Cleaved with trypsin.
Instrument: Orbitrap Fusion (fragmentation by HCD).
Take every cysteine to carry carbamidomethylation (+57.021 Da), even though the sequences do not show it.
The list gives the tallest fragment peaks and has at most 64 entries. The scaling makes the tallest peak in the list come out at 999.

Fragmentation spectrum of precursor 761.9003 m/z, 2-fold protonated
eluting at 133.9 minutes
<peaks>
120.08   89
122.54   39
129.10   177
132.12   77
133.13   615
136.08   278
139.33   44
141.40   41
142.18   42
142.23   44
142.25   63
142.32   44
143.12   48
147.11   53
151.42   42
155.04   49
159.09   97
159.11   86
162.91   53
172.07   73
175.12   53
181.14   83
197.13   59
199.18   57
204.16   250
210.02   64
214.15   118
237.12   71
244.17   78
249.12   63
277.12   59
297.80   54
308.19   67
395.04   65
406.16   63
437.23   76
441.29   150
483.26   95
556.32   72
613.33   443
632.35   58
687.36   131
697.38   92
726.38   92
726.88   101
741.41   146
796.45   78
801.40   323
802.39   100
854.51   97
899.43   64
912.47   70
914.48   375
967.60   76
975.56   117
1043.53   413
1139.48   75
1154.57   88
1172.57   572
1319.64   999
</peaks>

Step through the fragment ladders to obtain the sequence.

Precursor neutral mass is 1521.786 Da (m/z 761.9003, charge state 2+).

Reading the y ions from the C-terminus, with water plus a proton (19.018) as the start:
y1 181.14: +162.12 = R(+6.02)
y3 441.29: +260.15 = maybe F + L/I; order not shown
y4 556.32: +115.03 = D
y5 687.36: +131.04 = M
y6 801.40: +114.04 = N
y7 914.48: +113.08 = L/I
y8 1043.53: +129.05 = E
y9 1172.57: +129.04 = E
y10 1319.64: +147.07 = F
From: last y ion; to: whole peptide (MH+); difference: 203.15 = a gap, left open

Partial sequence: [gap 203.15]FEELNMD[gap 260.15]R(+6). Each L may be isoleucine.

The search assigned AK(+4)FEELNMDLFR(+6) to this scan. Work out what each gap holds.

Gap 203.15 -> AK(+4) (203.157)
Gap 260.15 -> LF (260.152)
Peptide mass: 1521.789 Da (calculated).

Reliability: confident, 99%
Annotated peaks:
* 120.08 = Imm-F
* 181.14 = y1
* 204.16 = b2
* 441.29 = y3
* 556.32 = y4
* 687.36 = y5
* 726.38 = y11^2
* 801.40 = y6
* 914.48 = y7
* 1043.53 = y8
* 1154.57 = y9-H2O
* 1172.57 = y9
* 1319.64 = y10